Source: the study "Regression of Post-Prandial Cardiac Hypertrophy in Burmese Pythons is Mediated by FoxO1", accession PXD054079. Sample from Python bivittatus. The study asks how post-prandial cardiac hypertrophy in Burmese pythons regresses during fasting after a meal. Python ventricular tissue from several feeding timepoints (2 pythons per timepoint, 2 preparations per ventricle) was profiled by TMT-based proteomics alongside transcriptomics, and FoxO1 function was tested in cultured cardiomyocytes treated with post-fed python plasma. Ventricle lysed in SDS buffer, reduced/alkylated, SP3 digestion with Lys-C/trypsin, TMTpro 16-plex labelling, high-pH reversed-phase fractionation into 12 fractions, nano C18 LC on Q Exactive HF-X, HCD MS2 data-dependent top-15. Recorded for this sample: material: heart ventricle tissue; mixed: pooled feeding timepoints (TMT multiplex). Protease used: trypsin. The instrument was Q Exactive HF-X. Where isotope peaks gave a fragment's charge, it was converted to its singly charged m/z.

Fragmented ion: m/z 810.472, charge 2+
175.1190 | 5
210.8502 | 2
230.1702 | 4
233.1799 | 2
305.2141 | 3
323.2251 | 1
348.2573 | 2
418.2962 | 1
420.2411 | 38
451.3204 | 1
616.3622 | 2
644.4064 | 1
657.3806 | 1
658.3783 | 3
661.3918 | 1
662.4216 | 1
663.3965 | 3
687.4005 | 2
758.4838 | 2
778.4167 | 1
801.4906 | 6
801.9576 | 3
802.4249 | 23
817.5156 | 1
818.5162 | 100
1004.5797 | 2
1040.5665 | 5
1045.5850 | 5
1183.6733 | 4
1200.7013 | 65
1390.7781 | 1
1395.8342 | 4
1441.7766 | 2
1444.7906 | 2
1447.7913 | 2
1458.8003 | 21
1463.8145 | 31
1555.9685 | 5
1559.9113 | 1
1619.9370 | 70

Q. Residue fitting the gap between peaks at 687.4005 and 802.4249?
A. Observed difference: 115.0244. Matching residue: aspartate (D). Residue mass: 115.0269.

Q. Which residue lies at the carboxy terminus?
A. Arginine, written R.

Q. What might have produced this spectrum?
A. (tmtpro)-DPVADPNK(tmtpro)R
Conf.: confident
Other contenders: none in contention

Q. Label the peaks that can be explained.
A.
m/z 175.1190: y1
m/z 305.2141: tag ion
m/z 420.2411: b1
m/z 616.3622: b3
m/z 644.4064: internal-PNK(tmtpro)
m/z 687.4005: b4
m/z 801.4906: y4-NH3
m/z 801.9576: precursor-NH3++
m/z 802.4249: b5
m/z 818.5162: y4
m/z 1004.5797: y6
m/z 1183.6733: y8-NH3
m/z 1200.7013: y8
m/z 1619.9370: precursor

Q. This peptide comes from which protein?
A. Nicotinamide phosphoribosyltransferase (NAMPT, A0A9F2R933), residues 397 to 405.

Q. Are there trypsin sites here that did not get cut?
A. The count is 1, after K8.